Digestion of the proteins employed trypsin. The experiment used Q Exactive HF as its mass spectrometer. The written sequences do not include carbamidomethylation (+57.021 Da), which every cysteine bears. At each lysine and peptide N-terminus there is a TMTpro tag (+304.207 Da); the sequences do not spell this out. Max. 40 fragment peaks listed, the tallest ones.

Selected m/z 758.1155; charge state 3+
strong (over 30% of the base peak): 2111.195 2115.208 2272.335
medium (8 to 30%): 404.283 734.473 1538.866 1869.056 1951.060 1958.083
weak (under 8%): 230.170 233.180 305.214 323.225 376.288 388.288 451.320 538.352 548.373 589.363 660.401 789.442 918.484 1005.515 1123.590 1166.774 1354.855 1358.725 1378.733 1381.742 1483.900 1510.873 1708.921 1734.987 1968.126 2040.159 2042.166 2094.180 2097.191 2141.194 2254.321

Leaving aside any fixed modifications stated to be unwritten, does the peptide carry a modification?
No reportable modification.

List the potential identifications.
- VGQAEESTKPVSK [0.99]

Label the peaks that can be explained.
305.214 = intact tag | 376.288 = a1 | 404.283 = b1 | 451.320 = y1 | 538.352 = y2 | 589.363 = b3 | 660.401 = b4 | 734.473 = y4 | 789.442 = b5 | 918.484 = b6 | 1005.515 = b7 | 1166.774 = y5 | 1354.855 = y7 | 1483.900 = y8 | 1510.873 = a9 | 1538.866 = b9 | 1734.987 = b11 | 1869.056 = y12 | 2272.335 = precursor

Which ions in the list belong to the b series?
b1, b3, b4, b5, b6, b7, b9 and b11.

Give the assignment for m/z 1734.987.
The peak at m/z 1734.987 is assigned to b11, which represents the first 11 residues (VGQAEESTKPV), charge 1+.

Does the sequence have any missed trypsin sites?
None present.

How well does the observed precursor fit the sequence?
Theoretical m/z = 758.1158, thus error = -0.4 ppm.